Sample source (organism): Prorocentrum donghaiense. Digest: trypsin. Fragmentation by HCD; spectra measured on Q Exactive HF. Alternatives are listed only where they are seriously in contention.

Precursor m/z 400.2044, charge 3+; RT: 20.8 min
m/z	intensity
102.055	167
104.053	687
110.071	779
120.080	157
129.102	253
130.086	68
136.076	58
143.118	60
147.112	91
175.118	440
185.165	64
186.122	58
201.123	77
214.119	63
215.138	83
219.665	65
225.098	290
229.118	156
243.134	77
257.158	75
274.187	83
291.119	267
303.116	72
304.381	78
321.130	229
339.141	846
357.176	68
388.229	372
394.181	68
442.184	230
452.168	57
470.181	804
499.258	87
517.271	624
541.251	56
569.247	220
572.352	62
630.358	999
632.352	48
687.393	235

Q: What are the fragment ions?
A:
* 102.055 = imm E
* 104.053 = imm M
* 110.071 = imm H
* 175.118 = y(1)
* 186.122 = int(NV-CO)
* 214.119 = int(NV)
* 215.138 = int(LE-CO)
* 225.098 = b(2)
* 243.134 = int(LE)
* 257.158 = y(2)-NH3
* 274.187 = y(2)
* 321.130 = b(3)-H2O
* 339.141 = b(3)
* 357.176 = int(LEN)
* 388.229 = y(3)
* 442.184 = a(4)
* 452.168 = b(4)-H2O
* 470.181 = b(4)
* 499.258 = y(4)-H2O
* 517.271 = y(4)
* 541.251 = a(5)
* 569.247 = b(5)
* 630.358 = y(5)

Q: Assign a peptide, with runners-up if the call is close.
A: HSNMVLENVR [0.99]

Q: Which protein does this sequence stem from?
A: Small nuclear ribonucleoprotein Sm D2 (PMIC02512_LOCUS2585, A0A7S2TC73, Prorocentrum micans), residues 51 to 60 (other genes whose proteins hold it: 1).

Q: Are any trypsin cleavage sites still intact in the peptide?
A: Missed sites: 0.

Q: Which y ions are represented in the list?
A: y1, y2, y3, y4 and y5.

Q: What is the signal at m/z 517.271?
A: The m/z 517.271 peak is y(4), meaning the last 4 residues (ENVR), charge 1+.